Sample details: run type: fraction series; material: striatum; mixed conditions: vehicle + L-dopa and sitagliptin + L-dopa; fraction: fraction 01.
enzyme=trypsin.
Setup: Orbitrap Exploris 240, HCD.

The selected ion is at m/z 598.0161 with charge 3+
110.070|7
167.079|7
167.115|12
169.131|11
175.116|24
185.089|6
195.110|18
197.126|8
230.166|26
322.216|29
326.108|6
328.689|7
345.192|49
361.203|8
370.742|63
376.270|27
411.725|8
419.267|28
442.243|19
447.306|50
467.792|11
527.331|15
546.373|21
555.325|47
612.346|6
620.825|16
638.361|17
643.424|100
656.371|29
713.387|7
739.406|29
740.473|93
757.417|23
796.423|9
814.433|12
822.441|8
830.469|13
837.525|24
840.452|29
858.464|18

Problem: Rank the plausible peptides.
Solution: (tmt)-DPLTTTPPPPVAK(tmt) (firm, 99%)

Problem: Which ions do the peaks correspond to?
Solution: 167.115 = int. PP-CO, 169.131 = int. PV-CO, 195.110 = int. PP, 197.126 = int. PV, 230.166 = intact tag, 322.216 = y4²⁺, 345.192 = b1, 370.742 = y5²⁺, 376.270 = y1, 419.267 = y6²⁺, 442.243 = b2, 447.306 = y2, 467.792 = y7²⁺, 527.331 = a3, 546.373 = y3, 555.325 = b3, 638.361 = b4-H2O, 643.424 = y4, 656.371 = b4, 739.406 = b5-H2O, 740.473 = y5, 757.417 = b5, 830.469 = a6, 837.525 = y6, 840.452 = b6-H2O, 858.464 = b6